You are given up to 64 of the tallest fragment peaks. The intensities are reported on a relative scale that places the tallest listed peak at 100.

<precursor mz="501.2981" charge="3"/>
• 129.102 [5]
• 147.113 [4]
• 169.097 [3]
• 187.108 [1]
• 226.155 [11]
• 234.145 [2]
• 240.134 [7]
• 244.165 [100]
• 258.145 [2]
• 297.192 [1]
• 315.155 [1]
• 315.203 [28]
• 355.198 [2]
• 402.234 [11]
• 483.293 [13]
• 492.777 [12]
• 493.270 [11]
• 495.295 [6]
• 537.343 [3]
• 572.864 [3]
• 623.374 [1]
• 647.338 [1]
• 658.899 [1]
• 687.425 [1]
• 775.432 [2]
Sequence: QGATAGTRLSKKGVK (prob. 0.90)
PTMs: none
Elemental formula: C63H116N22O20
Backbone bonds with an ion: 6 of 14
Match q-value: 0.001
Protein: Large ribosomal subunit protein bL36 (rpmJ, B2ULH4)
Protein positions: 130-144
Precursor neutral mass: 1500.872 Da
Stretches of unproven order: G6-V14
Ion assignments: 147.113 y1 | 537.343 y10^2+ | 572.864 y11^2+ | 623.374 y12^2+ | 658.899 y13^2+ | 687.425 y14^2+ | 129.102 y1-H2O | 315.203 y6-NH3^2+ | 495.295 precursor-H2O^3+

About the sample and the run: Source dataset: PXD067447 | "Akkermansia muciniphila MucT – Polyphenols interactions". Species: Akkermansia muciniphila ATCC BAA-835. The sample: strain: MucT (ATCC BAA-835); material: cells; medium: basal medium; treatment: vehicle control; time: 12 h. The sample was digested using trypsin. Acquisition details: instrument Orbitrap Exploris 480, fragmentation HCD.